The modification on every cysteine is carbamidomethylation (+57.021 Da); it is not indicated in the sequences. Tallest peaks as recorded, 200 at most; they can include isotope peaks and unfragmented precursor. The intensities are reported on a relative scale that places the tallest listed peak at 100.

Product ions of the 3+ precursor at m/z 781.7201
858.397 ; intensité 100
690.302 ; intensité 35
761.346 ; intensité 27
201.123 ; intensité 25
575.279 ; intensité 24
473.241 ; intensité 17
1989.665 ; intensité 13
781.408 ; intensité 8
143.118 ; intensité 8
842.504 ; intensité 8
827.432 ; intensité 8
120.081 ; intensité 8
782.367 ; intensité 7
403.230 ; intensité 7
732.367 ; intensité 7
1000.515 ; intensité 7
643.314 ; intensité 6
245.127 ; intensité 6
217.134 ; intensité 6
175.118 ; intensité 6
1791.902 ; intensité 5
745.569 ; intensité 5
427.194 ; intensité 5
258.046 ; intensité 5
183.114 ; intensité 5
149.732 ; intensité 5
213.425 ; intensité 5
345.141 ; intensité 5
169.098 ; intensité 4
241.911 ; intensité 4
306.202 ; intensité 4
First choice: EVTSAIVHYVSGLEPAN[+0.9840]GDIDR
Confidence: 90%
Competing matches: -
Mods: deamidation on N17; Elemental formula: C101H159N27O37; Stretches of unproven order: E1-Y9, V10-E14, G18-D19, I20-D21
Peak annotations: internal-PA = 169.10, y(1) = 175.12, a(2) = 201.12, y(3) = 403.23, y(5) = 575.28, y(6) = 690.30, y(7) = 761.35, b(16) 2+ = 827.43, y(8) = 858.40, b(9) = 1000.52

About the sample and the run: The study's record names Spodoptera frugiperda and Trichoplusia ni. Sample conditions: strain: High Five; material: cells; extract: tryptic peptides, high pH reversed-phase prefractionated; method: MaxQuant Andromeda peak list, HCD FTMS. Enzyme used for proteolysis: trypsin. Fragment m/z values are singly charged equivalents where a charge could be assigned, and as recorded otherwise.